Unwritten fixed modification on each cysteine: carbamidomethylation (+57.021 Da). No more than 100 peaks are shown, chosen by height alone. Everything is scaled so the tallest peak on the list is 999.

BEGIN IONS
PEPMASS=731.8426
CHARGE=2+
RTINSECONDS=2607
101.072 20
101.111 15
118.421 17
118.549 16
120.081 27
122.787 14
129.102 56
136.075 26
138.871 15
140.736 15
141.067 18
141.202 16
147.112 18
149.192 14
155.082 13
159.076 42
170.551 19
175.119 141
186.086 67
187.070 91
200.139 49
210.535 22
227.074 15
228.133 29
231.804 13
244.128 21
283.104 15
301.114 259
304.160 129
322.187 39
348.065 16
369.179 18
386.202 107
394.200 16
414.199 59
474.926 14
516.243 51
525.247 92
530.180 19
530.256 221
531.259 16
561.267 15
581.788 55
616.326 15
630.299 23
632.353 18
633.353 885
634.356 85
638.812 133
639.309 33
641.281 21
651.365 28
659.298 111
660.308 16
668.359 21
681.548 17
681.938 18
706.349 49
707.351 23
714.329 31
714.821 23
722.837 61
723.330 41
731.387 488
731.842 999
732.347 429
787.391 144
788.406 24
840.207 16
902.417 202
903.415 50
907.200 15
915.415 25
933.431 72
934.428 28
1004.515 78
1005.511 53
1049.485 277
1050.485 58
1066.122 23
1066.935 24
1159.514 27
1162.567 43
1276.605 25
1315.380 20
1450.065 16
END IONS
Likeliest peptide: GENLFDKEPEER
Conf.: very strong, 99%
Modifications: none
Molecular formula: C62H95N17O24
Matched intensity: 62%
Bond coverage: 9 of 11
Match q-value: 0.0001
Order not shown by the fragments: G1-E2, P9-E10
Peak annotations: 120.081 is F immonium, 159.076 is a2, 175.119 is y1, 187.070 is b2, 200.139 is int. NL-CO, 228.133 is int. NL, 244.128 is int. DK, 283.104 is b3-H2O, 301.114 is b3, 304.160 is y2, 386.202 is a4, 394.200 is y6++, 414.199 is b4, 516.243 is y8-H2O++, 525.247 is y8++, 530.256 is y4, 531.259 is y4 M+1, 561.267 is b5, 581.788 is y9++, 630.299 is y10-NH3++, 638.812 is y10++, 639.309 is y10++ M+1, 641.281 is y5-H2O, 659.298 is y5, 722.837 is precursor-H2O++, 731.842 is precursor++, 732.347 is precursor++ M+1, 787.391 is y6, 902.417 is y7, 903.415 is y7 M+1, 915.415 is b8-H2O, 933.431 is b8, 934.428 is b8 M+1, 1049.485 is y8, 1050.485 is y8 M+1, 1159.514 is b10, 1162.567 is y9, 1276.605 is y10

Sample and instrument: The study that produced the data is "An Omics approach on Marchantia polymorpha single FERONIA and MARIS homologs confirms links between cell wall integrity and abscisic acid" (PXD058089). Derived from Marchantia polymorpha. Conditions of this sample: run type: fraction series; material: thallus with rhizoids; pooled conditions: Tak-1, Tak-2, Mpfer-1, Mpmri-1; extract: strong cation exchange fractionation; fraction: SCX fraction 6. The protease here was trypsin. Mass spectrometer Q Exactive Plus, fragmentation HCD.